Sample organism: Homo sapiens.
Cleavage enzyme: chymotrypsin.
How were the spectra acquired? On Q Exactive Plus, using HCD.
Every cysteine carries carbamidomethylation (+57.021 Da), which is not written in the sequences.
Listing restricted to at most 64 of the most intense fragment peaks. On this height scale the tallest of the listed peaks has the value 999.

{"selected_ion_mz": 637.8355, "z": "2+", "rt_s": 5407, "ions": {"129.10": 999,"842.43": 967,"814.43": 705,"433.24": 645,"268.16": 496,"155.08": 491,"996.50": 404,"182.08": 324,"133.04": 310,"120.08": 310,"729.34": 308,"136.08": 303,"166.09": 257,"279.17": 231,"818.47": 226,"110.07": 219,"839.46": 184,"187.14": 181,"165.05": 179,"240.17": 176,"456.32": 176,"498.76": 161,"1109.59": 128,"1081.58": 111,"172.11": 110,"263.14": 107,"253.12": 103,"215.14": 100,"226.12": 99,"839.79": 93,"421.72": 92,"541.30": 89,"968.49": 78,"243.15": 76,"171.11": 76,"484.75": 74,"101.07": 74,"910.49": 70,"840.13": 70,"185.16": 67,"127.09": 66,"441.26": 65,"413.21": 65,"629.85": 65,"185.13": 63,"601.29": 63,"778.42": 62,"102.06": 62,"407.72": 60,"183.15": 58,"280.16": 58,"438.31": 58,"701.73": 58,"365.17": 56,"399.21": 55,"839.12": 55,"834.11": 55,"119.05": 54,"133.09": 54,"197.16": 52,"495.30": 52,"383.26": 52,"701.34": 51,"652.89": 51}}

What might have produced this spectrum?
GRQVCQLPGLF 0.99

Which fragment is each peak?
  101.07 immonium Q
  120.08 immonium F
  133.04 immonium C(cam)
  166.09 y1
  268.16 LPG internal
  279.17 y2
  365.17 b6^2
  413.21 b7-NH3^2
  421.72 b7^2
  433.24 y4
  441.26 b4
  498.76 b9^2
  601.29 b5
  729.34 b6
  814.43 a7
  842.43 b7
  996.50 b9
  1081.58 a10
  1109.59 b10